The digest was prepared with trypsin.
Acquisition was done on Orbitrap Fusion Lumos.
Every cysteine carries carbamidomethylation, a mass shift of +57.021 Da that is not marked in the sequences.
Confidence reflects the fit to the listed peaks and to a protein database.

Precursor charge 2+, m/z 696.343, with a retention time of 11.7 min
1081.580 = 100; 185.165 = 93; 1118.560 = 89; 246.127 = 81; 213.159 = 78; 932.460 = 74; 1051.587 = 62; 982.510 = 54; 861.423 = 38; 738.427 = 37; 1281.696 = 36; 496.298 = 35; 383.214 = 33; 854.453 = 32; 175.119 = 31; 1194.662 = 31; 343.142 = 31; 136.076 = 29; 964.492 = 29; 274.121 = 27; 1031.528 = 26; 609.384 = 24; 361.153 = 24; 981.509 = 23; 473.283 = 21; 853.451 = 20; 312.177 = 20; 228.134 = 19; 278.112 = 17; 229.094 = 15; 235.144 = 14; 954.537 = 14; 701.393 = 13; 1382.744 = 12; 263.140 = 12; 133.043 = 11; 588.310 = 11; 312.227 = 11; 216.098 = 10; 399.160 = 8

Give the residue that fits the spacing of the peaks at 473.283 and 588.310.
The distance between the peaks is 115.027, which fits the residue mass of aspartate (D), 115.027.

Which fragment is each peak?
175.119 → y1+
473.283 → y4+
588.310 → y5+
701.393 → y6+
861.423 → y7+
932.460 → y8+
1031.528 → y9+
1118.560 → y10+
274.121 → b2+
361.153 → b3+
343.142 → b3-H2O+
133.043 → a1+
246.127 → a2+

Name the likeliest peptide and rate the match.
CLSVACLDNLAR (confidence 0.99)

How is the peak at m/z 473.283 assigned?
That's y4+ at m/z 473.283, in other words the last 4 residues (NLAR), charge 1+.